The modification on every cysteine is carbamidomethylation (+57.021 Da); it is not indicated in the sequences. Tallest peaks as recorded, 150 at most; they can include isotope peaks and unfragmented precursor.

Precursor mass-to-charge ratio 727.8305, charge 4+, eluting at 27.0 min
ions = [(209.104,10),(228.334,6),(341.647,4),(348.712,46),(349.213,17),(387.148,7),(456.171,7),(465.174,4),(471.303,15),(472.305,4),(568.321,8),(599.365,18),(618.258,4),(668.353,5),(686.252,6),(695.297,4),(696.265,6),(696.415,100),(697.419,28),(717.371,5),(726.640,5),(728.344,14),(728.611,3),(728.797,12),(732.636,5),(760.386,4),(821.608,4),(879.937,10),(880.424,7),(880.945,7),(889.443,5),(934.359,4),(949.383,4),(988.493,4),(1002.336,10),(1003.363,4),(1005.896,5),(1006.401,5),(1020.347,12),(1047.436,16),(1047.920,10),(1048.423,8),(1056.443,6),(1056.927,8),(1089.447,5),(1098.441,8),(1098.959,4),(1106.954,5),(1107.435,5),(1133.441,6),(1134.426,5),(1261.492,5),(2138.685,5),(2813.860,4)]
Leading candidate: AHTESCSCSLQQSPHADNTTPGAPARK
Estimated confidence: 99%
Elemental formula: C116H186N40O44S2
Mass error: -2.0 ppm
Share of listed intensity explained: 70%
Bonds covered: 14 of 26
Protein: cGMP-specific 3',5'-cyclic phosphodiesterase (Pde5a, Q8CG03)
Observed mass: 2907.293 Da
Peak annotations:
696.415: y7+
348.712: y7++
697.419: y7+ 13C
599.365: y6+
349.213: y7++ 13C
1047.436: b19-H2O++
471.303: y4+
1020.347: b9+
879.937: y17-NH3++
1002.336: b9-H2O+
1047.920: b19-NH3++
209.104: b2+
1098.441: b20-NH3++
1048.423: b19-NH3++ 13C
387.148: b7++
1056.443: b19++
686.252: b6+
1133.441: b10+
1006.401: b18++ 13C
1005.896: b18++
668.353: y13++
1261.492: b11+
1106.954: b20++
472.305: y4+ 13C
760.386: y15++
988.493: y19++

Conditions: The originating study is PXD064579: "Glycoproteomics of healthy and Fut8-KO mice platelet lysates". The sample was taken from Mus musculus. Proteins were subjected to digestion with trypsin. These are HCD spectra acquired on Orbitrap Exploris 480.